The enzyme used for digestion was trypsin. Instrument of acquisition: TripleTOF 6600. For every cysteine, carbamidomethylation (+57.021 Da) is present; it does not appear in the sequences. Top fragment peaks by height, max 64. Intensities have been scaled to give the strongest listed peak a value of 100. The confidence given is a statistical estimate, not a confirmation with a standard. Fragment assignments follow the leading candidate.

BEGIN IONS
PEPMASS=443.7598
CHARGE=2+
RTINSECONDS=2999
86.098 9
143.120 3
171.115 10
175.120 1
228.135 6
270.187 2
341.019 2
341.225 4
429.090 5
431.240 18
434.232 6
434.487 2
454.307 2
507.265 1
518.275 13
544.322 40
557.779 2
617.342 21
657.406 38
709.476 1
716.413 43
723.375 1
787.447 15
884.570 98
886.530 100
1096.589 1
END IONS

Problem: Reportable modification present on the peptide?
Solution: Negative.

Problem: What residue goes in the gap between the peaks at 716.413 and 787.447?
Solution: Here the gap is 71.034, a match for alanine (A) with its residue mass of 71.037.

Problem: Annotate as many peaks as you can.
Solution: 518.28 -> y4; 617.34 -> y5 +V; 716.41 -> y6 +V; 787.45 -> y7 +A; 171.12 -> b2 +VA; 143.12 -> a2

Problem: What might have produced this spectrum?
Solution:
  VAVVWQGK	99%
Probable second peptide in the scan: GGILINAAR/2 at m/z 442.77, with 175.12 -> y1; 228.14 -> b3; 431.24 -> y4; 454.31 -> b5; 544.32 -> y5; 657.41 -> y6